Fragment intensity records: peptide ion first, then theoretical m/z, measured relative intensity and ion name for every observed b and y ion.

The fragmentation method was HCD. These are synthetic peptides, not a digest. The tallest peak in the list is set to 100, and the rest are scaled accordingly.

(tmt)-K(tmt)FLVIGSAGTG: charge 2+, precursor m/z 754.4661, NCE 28
666.426 (100) "b9++"
637.915 (95) "b8++"
716.950 (94) "b10++"
602.397 (76) "b7++"
530.370 (62) "b5++"
558.881 (34) "b6++"
946.649 (24) "b4+"
1059.733 (19) "b5+"
562.283 (12) "y7+"
847.581 (11) "b3+"
1116.755 (8) "b6+"
177.087 (7) "y2+"
449.199 (7) "y6+"
587.428 (7) "b1+"
1203.786 (7) "b7+"
234.108 (5) "y3+"
734.497 (5) "b2+"
305.146 (3) "y4+"
392.178 (3) "y5+"
1274.824 (3) "b8+"
661.352 (2) "y8+"
1331.845 (2) "b9+"

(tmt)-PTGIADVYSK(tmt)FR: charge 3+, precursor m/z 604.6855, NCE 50
485.292 (100) "b3+"
784.440 (78) "b6+"
175.119 (75) "y1+"
598.376 (49) "b4+"
428.271 (32) "b2+"
669.413 (19) "b5+"
1028.609 (18) "y6+"
322.187 (16) "y2+"
766.477 (12) "y4+"
514.808 (11) "y6++"
929.541 (11) "y5+"
1214.673 (8) "y8+"
679.445 (7) "y3+"
883.509 (6) "b7+"
1143.636 (5) "y7+"
465.274 (3) "y5++"
1327.757 (3) "y9+"
1384.779 (3) "y10+"
1485.826 (3) "y11+"
327.223 (2) "b1+"
1046.572 (2) "b8+"

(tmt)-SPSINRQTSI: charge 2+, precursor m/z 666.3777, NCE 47
501.287 (100) "b3+"
317.202 (99) "b1+"
614.371 (41) "b4+"
728.414 (25) "b5+"
219.134 (21) "y2+"
1015.553 (21) "y9+"
442.761 (13) "b6++"
132.102 (11) "y1+"
718.384 (9) "y6+"
604.341 (7) "y5+"
918.500 (6) "y8+"
600.830 (3) "b9++"
831.468 (3) "y7+"
320.182 (2) "y3+"
414.255 (2) "b2+"
506.790 (2) "b7++"
508.280 (2) "y9++"
557.314 (2) "b8++"

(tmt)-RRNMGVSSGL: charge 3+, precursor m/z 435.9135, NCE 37
132.102 (100) "y1+"
189.123 (46) "y2+"
422.742 (31) "b5++"
559.309 (25) "b8++"
587.819 (22) "b9++"
472.276 (18) "b6++"
515.793 (16) "b7++"
328.711 (9) "b3++"
386.271 (6) "b1+"
394.232 (6) "b4++"

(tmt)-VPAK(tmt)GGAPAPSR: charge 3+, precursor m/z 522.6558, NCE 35
619.364 (100) "y11++"
329.239 (48) "b1+"
520.337 (23) "b7++"
604.382 (21) "b9++"
175.119 (15) "y1+"
527.294 (9) "y5+"
696.424 (7) "b11++"
484.818 (4) "b6++"
427.797 (3) "b4++"
570.838 (3) "y10++"
712.374 (3) "y8+"
359.204 (2) "y3+"
497.328 (2) "b3+"
568.863 (2) "b8++"

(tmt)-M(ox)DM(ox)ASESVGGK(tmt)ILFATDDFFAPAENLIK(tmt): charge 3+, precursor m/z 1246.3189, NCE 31
1013.619 (100) "y7+"
376.276 (55) "y1+"
1084.656 (39) "y8+"
1180.082 (29) "b18++"
1362.669 (28) "b21++"
1378.793 (24) "y10+"
489.360 (21) "y2+"
1231.725 (20) "y9+"
979.012 (18) "b14++"
1327.150 (18) "b20++"
905.478 (17) "b13++"
1122.568 (16) "b17++"
1493.820 (16) "y11+"
492.233 (15) "b2+"
716.487 (14) "y4+"
848.936 (13) "b12++"
1253.616 (12) "b19++"
792.394 (9) "b11++"
602.444 (8) "y3+"
1065.055 (8) "b16++"
1313.238 (8) "y20++"
507.313 (7) "y7++"
845.529 (7) "y5+"
377.206 (6) "b1+"
916.567 (5) "y6+"
1112.480 (5) "b8+"
1284.728 (5) "y19++"
1406.288 (5) "y22++"
1608.847 (5) "y12+"
1709.895 (5) "y13+"
1780.932 (5) "y14+"
710.305 (3) "b4+"
1624.798 (3) "b26++"
1681.340 (3) "b27++"

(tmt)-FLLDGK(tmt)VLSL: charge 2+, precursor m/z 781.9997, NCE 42
377.239 (100) "b1+"
718.434 (77) "b4+"
490.323 (60) "b2+"
566.860 (52) "b6++"
845.566 (36) "y6+"
603.407 (28) "b3+"
616.394 (27) "b7++"
960.593 (17) "y7+"
672.936 (16) "b8++"
1073.677 (14) "y8+"
775.455 (10) "b5+"
1186.761 (9) "y9+"
716.452 (8) "b9++"
788.544 (5) "y5+"
219.134 (3) "y2+"
1132.713 (2) "b6+"

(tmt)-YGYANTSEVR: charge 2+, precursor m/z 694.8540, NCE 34
274.187 (100) "y2+"
175.119 (46) "y1+"
1115.521 (39) "b8+"
393.234 (26) "b1+"
996.474 (25) "y9+"
613.318 (16) "b3+"
684.355 (15) "b4+"
798.398 (14) "b5+"
450.255 (11) "b2+"
1214.589 (10) "b9+"
899.446 (9) "b6+"
986.478 (9) "b7+"
776.390 (8) "y7+"
705.353 (6) "y6+"
490.262 (4) "y4+"
591.310 (4) "y5+"
939.453 (4) "y8+"
403.230 (2) "y3+"

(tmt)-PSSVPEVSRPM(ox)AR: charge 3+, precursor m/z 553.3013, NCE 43
501.287 (100) "b3+"
600.355 (87) "b4+"
175.119 (55) "y1+"
826.451 (26) "b6+"
414.255 (22) "b2+"
246.156 (19) "y2+"
490.244 (9) "y4+"
584.830 (9) "b9++"
416.727 (6) "y7++"
1012.551 (6) "b8+"
697.408 (5) "b5+"
925.519 (4) "b7+"
529.774 (3) "y9++"
245.626 (2) "y4++"
393.191 (2) "y3+"
742.392 (2) "b12++"
1058.541 (2) "y9+"
327.223 (1) "b1+"
633.356 (1) "b10++"

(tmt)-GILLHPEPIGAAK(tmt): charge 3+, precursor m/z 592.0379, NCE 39
626.444 (100) "b4+"
575.371 (74) "y4+"
513.360 (65) "b3+"
785.508 (47) "y6+"
382.255 (41) "b5++"
393.258 (25) "y6++"
447.313 (25) "y2+"
763.503 (24) "b5+"
376.276 (23) "y1+"
400.276 (22) "b2+"
495.303 (21) "b7++"
518.350 (13) "y3+"
688.456 (12) "y5+"
287.192 (5) "b1+"
430.781 (4) "b6++"
1011.604 (4) "y8+"
914.551 (3) "y7+"
344.731 (2) "y5++"
506.305 (2) "y8++"
543.829 (2) "b8++"
989.598 (2) "b7+"